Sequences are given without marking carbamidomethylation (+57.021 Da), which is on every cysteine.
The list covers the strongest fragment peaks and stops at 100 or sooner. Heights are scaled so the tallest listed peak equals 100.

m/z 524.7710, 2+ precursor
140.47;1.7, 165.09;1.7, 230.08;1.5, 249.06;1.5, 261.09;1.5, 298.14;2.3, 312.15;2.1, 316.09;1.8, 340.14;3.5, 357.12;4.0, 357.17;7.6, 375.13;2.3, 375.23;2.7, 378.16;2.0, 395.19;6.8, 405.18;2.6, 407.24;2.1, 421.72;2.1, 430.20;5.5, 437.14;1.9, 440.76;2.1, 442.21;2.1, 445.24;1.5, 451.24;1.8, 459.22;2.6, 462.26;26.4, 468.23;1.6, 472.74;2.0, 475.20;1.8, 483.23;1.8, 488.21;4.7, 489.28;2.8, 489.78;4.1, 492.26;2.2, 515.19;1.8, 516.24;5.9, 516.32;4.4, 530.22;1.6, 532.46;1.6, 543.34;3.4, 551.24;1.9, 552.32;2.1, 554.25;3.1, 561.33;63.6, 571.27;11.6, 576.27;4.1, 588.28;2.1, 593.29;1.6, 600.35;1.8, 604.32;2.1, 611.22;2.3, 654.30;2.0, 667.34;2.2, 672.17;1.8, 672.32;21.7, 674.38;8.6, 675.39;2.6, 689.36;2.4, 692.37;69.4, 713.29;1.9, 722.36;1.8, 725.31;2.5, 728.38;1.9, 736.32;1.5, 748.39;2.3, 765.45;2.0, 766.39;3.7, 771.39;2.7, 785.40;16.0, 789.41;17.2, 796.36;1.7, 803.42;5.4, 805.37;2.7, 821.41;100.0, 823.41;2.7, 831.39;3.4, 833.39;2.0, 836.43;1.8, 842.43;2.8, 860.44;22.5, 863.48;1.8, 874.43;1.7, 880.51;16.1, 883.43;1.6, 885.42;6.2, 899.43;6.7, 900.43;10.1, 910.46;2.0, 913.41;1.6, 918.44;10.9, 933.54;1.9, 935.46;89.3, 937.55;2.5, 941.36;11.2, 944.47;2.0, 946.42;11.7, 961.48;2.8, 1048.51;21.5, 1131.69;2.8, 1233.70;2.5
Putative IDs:
1. INEMVSSLR - 99%
Chemical formula: C43H77N13O15S | Monoisotopic mass: 1047.5383 Da | Protein match: histidine kinase (PDIGIT_LOCUS12871, A0A9W4XQ99) | Location: 710-718 | Observed mass: 1047.527 Da | Stretches of unproven order: S7-L8
What each peak is: y3 (375.23); y4 (462.26); y5 (561.33); y6 (692.37); y7 (821.41); y8 (935.46); y8^2 (468.23); b3 (357.17); b4 (488.21); b8 (874.43); y4-NH3 (445.24); y8-NH3 (918.44); y8-H2O^2 (459.22); EM internal (261.09); NEM internal (375.13); MVSS internal (405.18)

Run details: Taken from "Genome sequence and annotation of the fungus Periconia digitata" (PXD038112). The biological material was derived from Periconia digitata. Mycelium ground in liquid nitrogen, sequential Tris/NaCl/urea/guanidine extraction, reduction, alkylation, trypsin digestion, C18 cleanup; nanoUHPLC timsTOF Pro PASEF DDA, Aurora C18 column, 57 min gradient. Conditions of this sample: strain: Y3 (CNCM I-4278); material: mycelium. Proteins were digested with trypsin. Recorded on timsTOF Pro.